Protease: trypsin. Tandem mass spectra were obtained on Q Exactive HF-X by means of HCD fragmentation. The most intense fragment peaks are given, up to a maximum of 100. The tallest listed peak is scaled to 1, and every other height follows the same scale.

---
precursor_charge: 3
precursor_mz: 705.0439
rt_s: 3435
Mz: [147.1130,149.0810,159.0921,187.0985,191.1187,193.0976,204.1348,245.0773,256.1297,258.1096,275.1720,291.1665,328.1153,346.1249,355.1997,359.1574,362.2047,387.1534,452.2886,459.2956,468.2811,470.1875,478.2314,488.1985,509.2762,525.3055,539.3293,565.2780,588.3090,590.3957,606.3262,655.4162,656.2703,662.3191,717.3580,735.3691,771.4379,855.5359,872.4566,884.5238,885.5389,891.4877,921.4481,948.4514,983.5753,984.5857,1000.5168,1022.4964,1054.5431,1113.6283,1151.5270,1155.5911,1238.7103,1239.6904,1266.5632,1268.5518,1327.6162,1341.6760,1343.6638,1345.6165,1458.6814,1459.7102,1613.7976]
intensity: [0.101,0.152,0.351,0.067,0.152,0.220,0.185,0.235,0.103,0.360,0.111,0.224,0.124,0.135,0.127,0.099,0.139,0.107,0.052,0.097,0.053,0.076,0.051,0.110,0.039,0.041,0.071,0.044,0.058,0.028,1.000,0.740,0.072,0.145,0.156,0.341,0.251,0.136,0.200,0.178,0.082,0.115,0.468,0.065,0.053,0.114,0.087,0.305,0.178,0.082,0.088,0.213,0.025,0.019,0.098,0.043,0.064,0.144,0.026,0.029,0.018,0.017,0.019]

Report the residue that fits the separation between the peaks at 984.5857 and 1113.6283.
Gap 129.0426: glutamate (E), residue mass 129.0426.

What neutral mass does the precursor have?
In daltons, 2112.110, from (m/z − 1.00728) × 3.

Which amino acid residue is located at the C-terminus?
K (lysine).

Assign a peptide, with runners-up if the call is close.
GYEKPSPIQEESIPVALAGK
Certainty: 0.99

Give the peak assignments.
147.1130 y1, 193.0976 a2, 204.1348 y2, 275.1720 y3, 328.1153 internal EES-H2O, 346.1249 internal EES, 355.1997 internal EKP, 452.2886 internal PVALA, 459.2956 y5, 478.2314 b4, 565.2780 b10++, 655.4162 y7, 662.3191 b6, 855.5359 y9, 872.4566 b8, 984.5857 y10, 1000.5168 b9, 1113.6283 y11, 1327.6162 b12-H2O, 1345.6165 b12
Looks chimeric with: AADETWEPFASGK [z=2] - 258.1096 b3, 291.1665 y3, 362.2047 y4, 387.1534 b4, 488.1985 b5, 509.2762 y5, 606.3262 y6, 735.3691 y7, 921.4481 y8, 1022.4964 y9, 1266.5632 y11